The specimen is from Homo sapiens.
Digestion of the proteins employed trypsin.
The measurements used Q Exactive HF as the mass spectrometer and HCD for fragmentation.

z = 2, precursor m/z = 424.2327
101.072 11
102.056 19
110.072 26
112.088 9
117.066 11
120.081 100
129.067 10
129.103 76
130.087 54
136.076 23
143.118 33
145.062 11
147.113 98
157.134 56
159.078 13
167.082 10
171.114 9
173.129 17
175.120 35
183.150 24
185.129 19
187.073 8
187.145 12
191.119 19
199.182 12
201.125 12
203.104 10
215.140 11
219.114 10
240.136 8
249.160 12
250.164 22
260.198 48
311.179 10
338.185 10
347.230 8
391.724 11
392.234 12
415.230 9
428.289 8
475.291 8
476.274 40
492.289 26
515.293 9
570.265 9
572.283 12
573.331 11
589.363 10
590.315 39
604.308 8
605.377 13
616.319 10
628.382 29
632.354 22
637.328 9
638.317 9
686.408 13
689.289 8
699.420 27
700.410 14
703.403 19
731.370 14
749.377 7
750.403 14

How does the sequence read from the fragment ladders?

The neutral mass of the precursor (m/z 424.2327, 2+) is 846.451 Da.

y ladder (C-terminus first), start = water + proton (19.018):
y1 147.113: +128.095 = K
y2 260.198: +113.085 = L/I
y3 347.230: +87.032 = S
y4 475.291: +128.061 = Q
y5 590.315: +115.024 = D
y6 703.403: +113.088 = L/I
From the last y ion up to MH+: 144.06 = possibly G + S (order not shown)

Combined: <gap 144.06>LDQSLK. These steps give only the mass of each gap. L = Leu or Ile.

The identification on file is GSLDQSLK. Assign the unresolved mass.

144.06 = GS (calculated 144.053)
The whole peptide comes to 846.445 Da, against 846.451 measured.

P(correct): 99%
Peak assignments: 101.072 Q immonium, 117.066 a2, 129.103 y1-H2O, 130.087 y1-NH3, 145.062 b2, 147.113 y1, 240.136 b3-H2O, 260.198 y2, 347.230 y3, 415.230 precursor-H2O 2+, 475.291 y4, 590.315 y5, 703.403 y6